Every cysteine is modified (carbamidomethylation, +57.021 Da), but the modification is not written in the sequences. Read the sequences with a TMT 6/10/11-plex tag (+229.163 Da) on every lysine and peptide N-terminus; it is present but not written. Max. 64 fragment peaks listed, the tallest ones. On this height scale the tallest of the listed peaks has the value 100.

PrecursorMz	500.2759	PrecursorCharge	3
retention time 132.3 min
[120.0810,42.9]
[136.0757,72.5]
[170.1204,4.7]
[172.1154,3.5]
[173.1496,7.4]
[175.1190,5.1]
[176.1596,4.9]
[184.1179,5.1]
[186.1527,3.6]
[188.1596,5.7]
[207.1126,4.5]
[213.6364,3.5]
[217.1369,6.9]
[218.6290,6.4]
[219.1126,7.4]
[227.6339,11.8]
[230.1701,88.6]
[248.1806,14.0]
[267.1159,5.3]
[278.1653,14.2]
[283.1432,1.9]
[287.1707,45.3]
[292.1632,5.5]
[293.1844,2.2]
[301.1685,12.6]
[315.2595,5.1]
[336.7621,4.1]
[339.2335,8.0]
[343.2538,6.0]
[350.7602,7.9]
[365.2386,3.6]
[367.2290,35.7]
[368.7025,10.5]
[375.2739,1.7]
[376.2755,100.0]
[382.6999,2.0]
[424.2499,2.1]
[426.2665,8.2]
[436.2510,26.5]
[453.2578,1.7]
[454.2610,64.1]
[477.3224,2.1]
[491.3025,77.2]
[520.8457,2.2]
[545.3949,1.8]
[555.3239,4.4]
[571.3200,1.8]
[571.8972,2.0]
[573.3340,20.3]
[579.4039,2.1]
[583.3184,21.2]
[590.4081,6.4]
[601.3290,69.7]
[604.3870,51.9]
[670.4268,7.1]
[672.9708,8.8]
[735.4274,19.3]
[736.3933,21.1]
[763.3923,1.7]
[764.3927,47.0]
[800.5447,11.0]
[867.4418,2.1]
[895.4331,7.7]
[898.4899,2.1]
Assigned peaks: 376.28 = y1, 491.30 = y2, 604.39 = y3, 735.43 = y4, 898.49 = y5, 367.23 = b1, 184.12 = b1^2+, 454.26 = b2, 227.63 = b2^2+, 601.33 = b3, 301.17 = b3^2+, 764.39 = b4, 382.70 = b4^2+, 895.43 = b5, 436.25 = b2-H2O, 218.63 = b2-H2O^2+, 583.32 = b3-H2O, 292.16 = b3-H2O^2+, 339.23 = a1, 426.27 = a2, 573.33 = a3, 736.39 = a4, 867.44 = a5, 120.08 = imm. F, 136.08 = imm. Y, 230.17 = intact tag
What it could be:
1. HSFYMLDK (0.99)
Modified residues: only the fixed ones
Elemental formula: C64[13C]8H109N13[15N]2O17S
Cleavages seen: 7 of 7
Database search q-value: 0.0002
Species: Homo sapiens
Measured neutral mass: 1497.806 Da
Order taken from the database: none

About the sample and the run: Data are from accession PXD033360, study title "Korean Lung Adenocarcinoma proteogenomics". The sample originates from Homo sapiens. For digestion, trypsin was used. Recorded with HCD fragmentation (instrument: Q Exactive).